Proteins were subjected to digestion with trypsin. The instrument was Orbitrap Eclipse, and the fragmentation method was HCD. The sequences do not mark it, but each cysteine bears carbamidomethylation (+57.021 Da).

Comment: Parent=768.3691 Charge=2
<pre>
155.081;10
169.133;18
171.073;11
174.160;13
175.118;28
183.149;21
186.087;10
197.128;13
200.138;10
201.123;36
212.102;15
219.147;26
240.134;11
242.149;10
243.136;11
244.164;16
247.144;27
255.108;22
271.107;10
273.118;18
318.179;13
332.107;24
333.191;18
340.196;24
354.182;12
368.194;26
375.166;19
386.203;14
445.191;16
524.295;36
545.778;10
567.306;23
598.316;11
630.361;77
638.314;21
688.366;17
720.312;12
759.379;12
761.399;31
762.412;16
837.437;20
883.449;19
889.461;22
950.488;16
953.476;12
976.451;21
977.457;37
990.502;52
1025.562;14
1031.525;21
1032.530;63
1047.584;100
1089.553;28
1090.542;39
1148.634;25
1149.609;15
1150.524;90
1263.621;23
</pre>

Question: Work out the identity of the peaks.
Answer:
* 333.191 = y2
* 630.361 = y5
* 761.399 = y6
* 889.461 = y7
* 990.502 = y8
* 1150.524 = y9
* 1263.621 = y10
* 273.118 = b4
* 386.203 = b5
* 255.108 = b4-H2O
* 368.194 = b5-H2O

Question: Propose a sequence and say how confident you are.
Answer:
1) GGGTLCTQMPSLWK (0.99)

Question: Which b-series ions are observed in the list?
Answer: b4 and b5.

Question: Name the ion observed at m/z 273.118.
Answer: The m/z 273.118 peak is b4, meaning the first 4 residues (GGGT), charge 1+.

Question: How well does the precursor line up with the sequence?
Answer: Error in ppm: -2.3 (calculated m/z 768.3709).